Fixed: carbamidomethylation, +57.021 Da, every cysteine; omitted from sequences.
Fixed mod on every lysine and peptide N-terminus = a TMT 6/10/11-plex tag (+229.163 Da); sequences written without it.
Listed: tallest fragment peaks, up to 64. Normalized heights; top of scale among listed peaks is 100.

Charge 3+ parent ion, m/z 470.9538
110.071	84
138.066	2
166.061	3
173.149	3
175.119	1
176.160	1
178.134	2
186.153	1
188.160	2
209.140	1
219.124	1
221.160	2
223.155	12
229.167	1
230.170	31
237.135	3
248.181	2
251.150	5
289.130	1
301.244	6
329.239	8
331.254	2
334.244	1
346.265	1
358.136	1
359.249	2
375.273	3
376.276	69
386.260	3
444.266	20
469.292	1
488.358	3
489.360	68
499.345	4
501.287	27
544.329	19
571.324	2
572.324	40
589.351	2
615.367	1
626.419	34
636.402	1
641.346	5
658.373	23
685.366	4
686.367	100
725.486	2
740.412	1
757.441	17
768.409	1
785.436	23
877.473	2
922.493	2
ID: VVPTVYM[+15.9949]K [more likely than not, 65%]
Marked peaks:
| m/z | ion |
|---|---|
| 376.276 | y1 |
| 686.367 | y3 |
| 785.436 | y4 |
| 329.239 | b1 |
| 626.419 | b4 |
| 725.486 | b5 |
| 359.249 | y1-17 |
| 768.409 | y4-17 |
| 301.244 | a1 |
| 230.170 | cleaved tag |

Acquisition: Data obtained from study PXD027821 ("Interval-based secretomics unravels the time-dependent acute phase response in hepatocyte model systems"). The sample is from Homo sapiens. Sample conditions: material: secretome (cell culture supernatant). Digestion enzyme: trypsin. Instrument | Q Exactive.